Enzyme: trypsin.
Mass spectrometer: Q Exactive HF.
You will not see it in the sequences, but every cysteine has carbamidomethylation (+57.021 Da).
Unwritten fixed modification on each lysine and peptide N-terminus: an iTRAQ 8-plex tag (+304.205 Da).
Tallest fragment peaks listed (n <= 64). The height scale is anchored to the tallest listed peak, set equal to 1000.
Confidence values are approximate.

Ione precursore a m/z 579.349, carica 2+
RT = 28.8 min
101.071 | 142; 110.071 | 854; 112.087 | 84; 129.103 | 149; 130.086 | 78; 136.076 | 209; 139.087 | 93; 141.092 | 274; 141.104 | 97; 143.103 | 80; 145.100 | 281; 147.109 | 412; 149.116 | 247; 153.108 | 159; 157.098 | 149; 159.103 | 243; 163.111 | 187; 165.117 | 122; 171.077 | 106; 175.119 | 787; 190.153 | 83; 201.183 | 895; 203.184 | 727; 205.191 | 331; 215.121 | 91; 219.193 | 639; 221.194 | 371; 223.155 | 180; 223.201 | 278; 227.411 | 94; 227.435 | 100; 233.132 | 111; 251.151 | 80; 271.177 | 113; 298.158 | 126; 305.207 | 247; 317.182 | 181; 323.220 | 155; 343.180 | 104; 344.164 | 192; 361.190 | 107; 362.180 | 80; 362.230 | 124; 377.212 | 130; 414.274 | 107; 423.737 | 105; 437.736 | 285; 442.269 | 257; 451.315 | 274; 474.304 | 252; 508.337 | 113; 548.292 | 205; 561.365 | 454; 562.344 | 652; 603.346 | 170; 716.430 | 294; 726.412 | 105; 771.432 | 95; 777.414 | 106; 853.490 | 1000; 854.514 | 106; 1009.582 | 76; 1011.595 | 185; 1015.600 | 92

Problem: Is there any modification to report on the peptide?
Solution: No.

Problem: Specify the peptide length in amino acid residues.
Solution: 7 residues.

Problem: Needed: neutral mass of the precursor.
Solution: Result 1156.683 Da; calc: (m/z − 1.00728) × 2.

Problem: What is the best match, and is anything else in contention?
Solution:
1. HIESVIR 95%

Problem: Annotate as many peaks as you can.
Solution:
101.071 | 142 [none]; 110.071 | 854 [immonium H]; 112.087 | 84 [immonium R-NH3]; 129.103 | 149 [none]; 130.086 | 78 [none]; 136.076 | 209 [none]; 139.087 | 93 [none]; 141.092 | 274 [none]; 141.104 | 97 [none]; 143.103 | 80 [none]; 145.100 | 281 [none]; 147.109 | 412 [none]; 149.116 | 247 [none]; 153.108 | 159 [none]; 157.098 | 149 [none]; 159.103 | 243 [none]; 163.111 | 187 [none]; 165.117 | 122 [none]; 171.077 | 106 [none]; 175.119 | 787 [y(1)]; 190.153 | 83 [none]; 201.183 | 895 [none]; 203.184 | 727 [none]; 205.191 | 331 [none]; 215.121 | 91 [none]; 219.193 | 639 [none]; 221.194 | 371 [none]; 223.155 | 180 [none]; 223.201 | 278 [none]; 227.411 | 94 [none]; 227.435 | 100 [none]; 233.132 | 111 [none]; 251.151 | 80 [none]; 271.177 | 113 [y(2)-NH3]; 298.158 | 126 [none]; 305.207 | 247 [none]; 317.182 | 181 [none]; 323.220 | 155 [none]; 343.180 | 104 [none]; 344.164 | 192 [none]; 361.190 | 107 [none]; 362.180 | 80 [none]; 362.230 | 124 [none]; 377.212 | 130 [b(4)-H2O^2+]; 414.274 | 107 [a(1)]; 423.737 | 105 [none]; 437.736 | 285 [none]; 442.269 | 257 [b(1)]; 451.315 | 274 [none]; 474.304 | 252 [y(4)]; 508.337 | 113 [none]; 548.292 | 205 [none]; 561.365 | 454 [none]; 562.344 | 652 [none]; 603.346 | 170 [y(5)]; 716.430 | 294 [y(6)]; 726.412 | 105 [none]; 771.432 | 95 [b(4)]; 777.414 | 106 [none]; 853.490 | 1000 [none]; 854.514 | 106 [none]; 1009.582 | 76 [none]; 1011.595 | 185 [none]; 1015.600 | 92 [none]